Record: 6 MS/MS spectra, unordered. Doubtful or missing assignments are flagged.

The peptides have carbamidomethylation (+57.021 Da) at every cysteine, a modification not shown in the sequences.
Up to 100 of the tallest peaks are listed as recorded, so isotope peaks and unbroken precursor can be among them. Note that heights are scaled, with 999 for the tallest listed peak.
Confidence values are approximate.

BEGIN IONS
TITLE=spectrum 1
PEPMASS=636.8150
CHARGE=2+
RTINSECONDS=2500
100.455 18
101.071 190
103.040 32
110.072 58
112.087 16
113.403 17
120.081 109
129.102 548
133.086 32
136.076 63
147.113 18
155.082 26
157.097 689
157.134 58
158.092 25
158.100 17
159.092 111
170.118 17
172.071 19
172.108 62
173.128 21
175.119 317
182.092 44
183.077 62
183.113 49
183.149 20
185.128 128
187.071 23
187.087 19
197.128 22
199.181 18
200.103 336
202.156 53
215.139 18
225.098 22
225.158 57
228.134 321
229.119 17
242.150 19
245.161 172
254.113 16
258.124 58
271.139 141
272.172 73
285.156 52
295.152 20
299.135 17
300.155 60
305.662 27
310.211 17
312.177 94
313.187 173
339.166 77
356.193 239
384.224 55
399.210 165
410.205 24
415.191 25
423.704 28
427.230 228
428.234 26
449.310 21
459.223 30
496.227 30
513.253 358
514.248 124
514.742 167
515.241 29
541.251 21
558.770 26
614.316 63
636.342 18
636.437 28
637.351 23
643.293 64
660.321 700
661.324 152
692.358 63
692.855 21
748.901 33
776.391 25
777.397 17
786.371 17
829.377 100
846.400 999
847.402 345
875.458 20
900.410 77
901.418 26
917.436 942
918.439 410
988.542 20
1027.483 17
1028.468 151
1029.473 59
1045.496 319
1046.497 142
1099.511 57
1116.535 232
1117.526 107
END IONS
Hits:
#1 (carb)-LAQAWFNSHR	0.85
Modified residues: carbamylation on the N-terminus | Formula: C57H81N19O15 | Cleavages seen: 9 of 9 | Neutral mass: 1271.615 Da
Peak assignments:
ion	m/z
y1	175.119
y2	312.177
y3	399.210
y4	513.253
y5	660.321
y6	846.400
y6++	423.704
y7	917.436
y7++	459.223
y8	1045.496
y9	1116.535
y9++	558.770
b1	157.097
b2	228.134
b3	356.193
b4	427.230
y1-NH3	158.092
y2-NH3	295.152
y4-NH3	496.227
y5-NH3	643.293
y6-NH3	829.377
y6-NH3++	415.191
y7-NH3	900.410
y8-H2O	1027.483
y8-NH3	1028.468
y8-H2O++	514.248
y8-NH3++	514.742
y9-NH3	1099.511
b3-NH3	339.166
b4-NH3	410.205
b9-NH3++	541.251
a1	129.102
internal AQ-CO	172.108
internal AQ	200.103
internal SH	225.098
internal AW	258.124
internal AQA	271.139
imm(Q)	101.071
imm(H)	110.072
imm(R-NH3)	112.087
imm(F)	120.081
imm(W)	159.092
b1 M+1	158.100
b4 M+1	428.234
y8-NH3++ M+1	515.241
y5 M+1	661.324
y6 M+1	847.402
y7-NH3 M+1	901.418
y7 M+1	918.439
y8-NH3 M+1	1029.473
y8 M+1	1046.497

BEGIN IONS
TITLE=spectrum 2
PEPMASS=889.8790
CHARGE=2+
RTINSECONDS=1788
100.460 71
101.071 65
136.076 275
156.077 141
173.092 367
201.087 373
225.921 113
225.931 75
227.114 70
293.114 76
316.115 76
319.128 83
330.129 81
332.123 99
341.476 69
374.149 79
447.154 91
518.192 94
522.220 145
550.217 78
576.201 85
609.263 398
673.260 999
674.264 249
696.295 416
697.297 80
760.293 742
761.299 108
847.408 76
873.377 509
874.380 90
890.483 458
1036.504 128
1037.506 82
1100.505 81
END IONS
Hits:
#1 AEEGYENLLSPSDM(ox)AH	0.99
Modified residues: oxidation on M14 | Formula: C74H111N19O30S | Cleavages seen: 10 of 15 | Neutral mass: 1777.743 Da | Peptide ends: one end was not made by the enzyme
Peak assignments:
ion	m/z
y1	156.077
y2	227.114
y3	374.149
y6	673.260
y7	760.293
y8	873.377
y10	1100.505
b2	201.087
b3	330.129
b5	550.217
y6-CH4SO	609.263
y7-CH4SO	696.295
y10-CH4SO	1036.504
a2	173.092
a5	522.220
internal YE	293.114
internal EEG	316.115
internal PSDM(ox)	447.154
internal PSDM(ox)A	518.192
imm(Y)	136.076
y6 M+1	674.264
y7-CH4SO M+1	697.297
y7 M+1	761.299
y8 M+1	874.380
y10-CH4SO M+1	1037.506

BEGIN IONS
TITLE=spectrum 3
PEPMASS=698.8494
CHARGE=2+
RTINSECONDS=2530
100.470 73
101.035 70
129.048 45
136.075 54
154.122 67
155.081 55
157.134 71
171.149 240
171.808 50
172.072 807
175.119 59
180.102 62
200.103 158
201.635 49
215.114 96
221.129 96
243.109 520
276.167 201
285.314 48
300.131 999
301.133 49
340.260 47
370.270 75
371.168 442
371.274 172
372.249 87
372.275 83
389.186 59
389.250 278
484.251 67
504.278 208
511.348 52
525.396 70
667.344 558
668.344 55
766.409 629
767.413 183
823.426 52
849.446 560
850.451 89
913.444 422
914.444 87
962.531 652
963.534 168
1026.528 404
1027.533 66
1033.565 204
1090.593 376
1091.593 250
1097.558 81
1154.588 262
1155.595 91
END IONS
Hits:
#1 (carb)-GAAGALM(ox)VYDITR	0.90
Modified residues: carbamylation on the N-terminus and oxidation on M7 | Formula: C59H97N17O20S | Cleavages seen: 12 of 12 | Neutral mass: 1395.684 Da
Peak assignments:
ion	m/z
y1	175.119
y2	276.167
y3	389.250
y4	504.278
y5	667.344
y6	766.409
y7	913.444
y8	1026.528
y9	1097.558
y10	1154.588
b1	101.035
b2	172.072
b3	243.109
b4	300.131
b5	371.168
b6	484.251
y7-CH4SO	849.446
y8-CH4SO	962.531
y9-CH4SO	1033.565
y10-CH4SO	1090.593
a3	215.114
internal AAG	200.103
internal GALM(ox)	389.186
imm(Y)	136.075
b4 M+1	301.133
y5 M+1	668.344
y6 M+1	767.413
y7-CH4SO M+1	850.451
y7 M+1	914.444
y8-CH4SO M+1	963.534
y8 M+1	1027.533
y10-CH4SO M+1	1091.593
y10 M+1	1155.595

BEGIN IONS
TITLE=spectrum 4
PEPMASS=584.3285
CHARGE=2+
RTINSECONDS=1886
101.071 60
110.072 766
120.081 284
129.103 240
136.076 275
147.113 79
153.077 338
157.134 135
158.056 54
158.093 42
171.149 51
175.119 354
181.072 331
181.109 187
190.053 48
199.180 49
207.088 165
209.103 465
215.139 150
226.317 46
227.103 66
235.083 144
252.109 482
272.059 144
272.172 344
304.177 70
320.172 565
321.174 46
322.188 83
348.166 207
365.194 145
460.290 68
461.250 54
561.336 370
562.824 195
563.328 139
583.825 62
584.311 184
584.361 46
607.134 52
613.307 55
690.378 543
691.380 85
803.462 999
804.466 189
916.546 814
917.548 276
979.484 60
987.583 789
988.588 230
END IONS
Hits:
#1 (carb)-HALLETALTR	0.90
Modified residues: carbamylation on the N-terminus | Formula: C50H86N16O16 | Cleavages seen: 7 of 9 | Neutral mass: 1166.642 Da
Peak assignments:
ion	m/z
y1	175.119
y4	460.290
y5	561.336
y6	690.378
y7	803.462
y8	916.546
y9	987.583
b1	181.072
b2	252.109
b3	365.194
y1-NH3	158.093
a1	153.077
internal LT	215.139
imm(H)	110.072
y6 M+1	691.380
y7 M+1	804.466
y8 M+1	917.548
y9 M+1	988.588

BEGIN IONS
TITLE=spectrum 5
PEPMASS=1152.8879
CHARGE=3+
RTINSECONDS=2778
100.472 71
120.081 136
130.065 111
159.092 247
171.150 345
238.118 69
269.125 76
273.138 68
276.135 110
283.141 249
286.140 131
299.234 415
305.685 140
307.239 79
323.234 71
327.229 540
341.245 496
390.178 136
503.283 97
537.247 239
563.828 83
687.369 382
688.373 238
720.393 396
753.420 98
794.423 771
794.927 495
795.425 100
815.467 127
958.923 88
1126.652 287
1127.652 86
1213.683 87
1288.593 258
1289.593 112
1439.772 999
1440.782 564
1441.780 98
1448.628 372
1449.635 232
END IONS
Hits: none found
Neutral mass: 3455.642 Da

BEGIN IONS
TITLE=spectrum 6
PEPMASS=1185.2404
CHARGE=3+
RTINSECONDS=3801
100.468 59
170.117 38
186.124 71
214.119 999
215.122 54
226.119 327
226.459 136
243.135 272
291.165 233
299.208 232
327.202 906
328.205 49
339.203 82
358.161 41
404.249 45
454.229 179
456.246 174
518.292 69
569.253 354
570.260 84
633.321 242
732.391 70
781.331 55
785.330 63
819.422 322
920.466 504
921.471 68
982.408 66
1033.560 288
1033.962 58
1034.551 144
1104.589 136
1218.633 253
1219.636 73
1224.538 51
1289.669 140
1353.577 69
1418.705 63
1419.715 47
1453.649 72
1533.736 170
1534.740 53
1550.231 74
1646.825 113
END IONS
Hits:
#1 (carb)-GLLEPQIDDPDSNLEEVIDEANALTSVDNLGSK	0.85
Modified residues: carbamylation on the N-terminus | Formula: C149H241N39O61 | Cleavages seen: 17 of 32 | Neutral mass: 3552.699 Da
Peak assignments:
ion	m/z
y3	291.165
y4	404.249
y5	518.292
y6	633.321
y7	732.391
y8	819.422
y9	920.466
y10	1033.560
y11	1104.589
y12	1218.633
y13	1289.669
y14	1418.705
y15	1533.736
y16	1646.825
b2	214.119
b3	327.202
b4	456.246
a2	186.124
a3	299.208
internal PQ	226.119
internal LE	243.135
internal PQI	339.203
internal EEV	358.161
internal PQID	454.229
internal PQIDD	569.253
b2 M+1	215.122
b3 M+1	328.205
internal PQIDD M+1	570.260
y9 M+1	921.471
y12 M+1	1219.636
y14 M+1	1419.715
y15 M+1	1534.740

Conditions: The specimen is from Mus musculus. The sample: strain: NIH3T3; material: cell lysate; extract: biotinylated 20(S)-hydroxycholesterol probe pulldown. The protein sample was treated with trypsin for digestion. Which fragmentation method? HCD.